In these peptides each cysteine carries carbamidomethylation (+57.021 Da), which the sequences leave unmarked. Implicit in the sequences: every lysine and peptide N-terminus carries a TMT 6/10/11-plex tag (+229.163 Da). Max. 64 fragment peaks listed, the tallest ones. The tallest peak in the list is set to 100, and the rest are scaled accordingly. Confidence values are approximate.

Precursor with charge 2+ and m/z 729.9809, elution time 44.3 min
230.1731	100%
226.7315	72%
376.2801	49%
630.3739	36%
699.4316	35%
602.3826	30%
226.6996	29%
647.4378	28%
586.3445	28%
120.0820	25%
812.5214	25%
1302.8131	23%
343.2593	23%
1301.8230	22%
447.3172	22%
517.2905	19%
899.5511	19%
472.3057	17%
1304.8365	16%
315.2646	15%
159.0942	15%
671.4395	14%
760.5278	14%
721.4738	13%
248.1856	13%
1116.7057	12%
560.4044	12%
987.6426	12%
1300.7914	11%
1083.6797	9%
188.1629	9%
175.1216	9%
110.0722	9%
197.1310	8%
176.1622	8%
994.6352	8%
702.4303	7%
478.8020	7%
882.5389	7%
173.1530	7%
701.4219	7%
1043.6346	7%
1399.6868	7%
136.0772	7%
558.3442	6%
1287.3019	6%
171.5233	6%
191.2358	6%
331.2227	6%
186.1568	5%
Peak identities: 376.2801 [y1+], 447.3172 [y2+], 560.4044 [y3+], 647.4378 [y4+], 760.5278 [y5+], 987.6426 [y7+], 1116.7057 [y8+], 343.2593 [b1+], 472.3057 [b2+], 586.3445 [b3+], 699.4316 [b4+], 812.5214 [b5+], 899.5511 [b6+], 1083.6797 [b8+], 882.5389 [b6-NH3+], 994.6352 [b7-H2O+], 315.2646 [a1+], 558.3442 [a3+], 671.4395 [a4+], 721.4738 [precursor-NH3++], 230.1731 [tag ion]
Rank 1: LENLLSLAK
Est. probability: 99%
Calculated monoisotopic mass: 1457.9223 Da | Precursor error: +17.1 ppm | Measured neutral mass: 1457.947 Da | Residues whose order the peaks leave open: none

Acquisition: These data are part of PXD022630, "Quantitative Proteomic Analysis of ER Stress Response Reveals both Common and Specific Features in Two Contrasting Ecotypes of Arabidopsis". Source organism: Arabidopsis thaliana. Recorded for this sample: material: whole seedlings. The proteins were cleaved with trypsin. Peptides were fragmented with HCD and the spectra were recorded on Q Exactive.